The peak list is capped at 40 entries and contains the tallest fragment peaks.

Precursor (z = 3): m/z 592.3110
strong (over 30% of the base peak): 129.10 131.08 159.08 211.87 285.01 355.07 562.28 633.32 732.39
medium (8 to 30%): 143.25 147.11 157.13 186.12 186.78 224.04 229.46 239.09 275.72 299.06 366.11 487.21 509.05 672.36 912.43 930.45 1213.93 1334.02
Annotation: y6 at 633.32, a2 at 131.08, b2 at 159.08, y7 at 732.39, y5 at 562.28, y1-H2O at 129.10, y1 at 147.11, internal GK at 186.12, b9 at 930.45, b9-H2O at 912.43
First choice: SAEQGKVETLVASDNVK
Assignment confidence: 90%
Mods: none; Chemical formula: C74H127N21O29; Calculated mass: 1773.9109 Da; Mass error: +0.2 ppm; Bonds covered: 6 of 16; From protein: Ribose import binding protein RbsB (rbsB, P36949); Observed mass: 1773.911 Da; Order not fixed by the main ion series: S1-A2, E3-T9, S13-V16

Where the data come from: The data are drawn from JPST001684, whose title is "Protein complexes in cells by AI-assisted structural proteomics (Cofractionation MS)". Organism: Bacillus subtilis subsp. subtilis str. 168. Experimental condition: strain: 168. Protease for the digest: trypsin. Data were collected on Q Exactive.